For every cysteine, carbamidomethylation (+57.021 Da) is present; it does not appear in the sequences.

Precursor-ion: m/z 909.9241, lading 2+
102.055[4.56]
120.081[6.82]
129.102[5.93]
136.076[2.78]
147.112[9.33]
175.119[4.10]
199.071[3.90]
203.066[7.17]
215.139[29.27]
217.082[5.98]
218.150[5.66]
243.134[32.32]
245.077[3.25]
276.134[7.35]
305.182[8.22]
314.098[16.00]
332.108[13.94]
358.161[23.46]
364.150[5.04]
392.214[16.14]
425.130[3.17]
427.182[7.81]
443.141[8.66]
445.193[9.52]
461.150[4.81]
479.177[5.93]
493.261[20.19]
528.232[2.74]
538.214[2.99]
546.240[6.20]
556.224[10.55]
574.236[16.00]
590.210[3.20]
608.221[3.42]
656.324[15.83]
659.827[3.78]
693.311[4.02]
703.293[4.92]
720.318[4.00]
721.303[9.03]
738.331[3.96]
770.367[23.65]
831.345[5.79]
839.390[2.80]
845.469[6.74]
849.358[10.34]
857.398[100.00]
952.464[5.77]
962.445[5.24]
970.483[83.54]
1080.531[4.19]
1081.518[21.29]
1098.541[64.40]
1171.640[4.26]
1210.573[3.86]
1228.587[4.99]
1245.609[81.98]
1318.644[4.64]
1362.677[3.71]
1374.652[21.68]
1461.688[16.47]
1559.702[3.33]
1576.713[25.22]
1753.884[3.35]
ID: LEDSEFQLSNYTSSAK
How sure: very strong, 99%
Modifications: none
Formula: C78H119N19O31
Calculated mass: 1817.8319 Da
Share of listed intensity explained: 92%
Backbone bonds with an ion: 14 of 15
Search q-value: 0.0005
Neutral mass: 1817.834 Da
Residues the ladder does not order: L1-E2
Assignments: 102.055 imm(E), 120.081 imm(F), 129.102 y1-H2O, 136.076 imm(Y), 147.112 y1, 199.071 SE-H2O internal, 203.066 DS internal, 215.139 a2, 217.082 SE internal, 218.150 y2, 243.134 b2, 245.077 ED internal, 276.134 FQ internal, 305.182 y3, 314.098 EDS-H2O internal, 332.108 EDS internal, 358.161 b3, 364.150 SEF internal, 392.214 y4, 427.182 b4-H2O, 445.193 b4, 461.150 EDSE internal, 479.177 DSEF internal, 493.261 y5, 546.240 a5, 556.224 b5-H2O, 574.236 b5, 656.324 y6, 693.311 a6, 703.293 b6-H2O, 721.303 b6, 770.367 y7, 831.345 b7-H2O, 839.390 y8-H2O, 849.358 b7, 857.398 y8, 952.464 y9-H2O, 962.445 b8, 970.483 y9, 1080.531 y10-H2O, 1081.518 y10-NH3, 1098.541 y10, 1228.587 y11-NH3, 1245.609 y11, 1374.652 y12, 1461.688 y13, 1576.713 y14

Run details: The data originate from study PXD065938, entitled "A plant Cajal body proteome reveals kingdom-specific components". Origin (species): Nicotiana benthamiana. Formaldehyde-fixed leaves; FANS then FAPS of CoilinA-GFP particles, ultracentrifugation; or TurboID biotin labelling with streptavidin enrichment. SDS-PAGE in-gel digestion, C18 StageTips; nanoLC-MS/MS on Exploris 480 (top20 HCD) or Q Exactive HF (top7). Recorded for this sample: material: leaf nuclear fractions and isolated Cajal bodies; extract: fluorescence-activated sorted nuclei and particles, crosslink reversed; method: label-free, Orbitrap Exploris 480, top20 HCD; pooled peak list. Enzyme used for proteolysis: trypsin. Processing: isotope clusters collapsed and converted to charge 1; other peaks left as measured.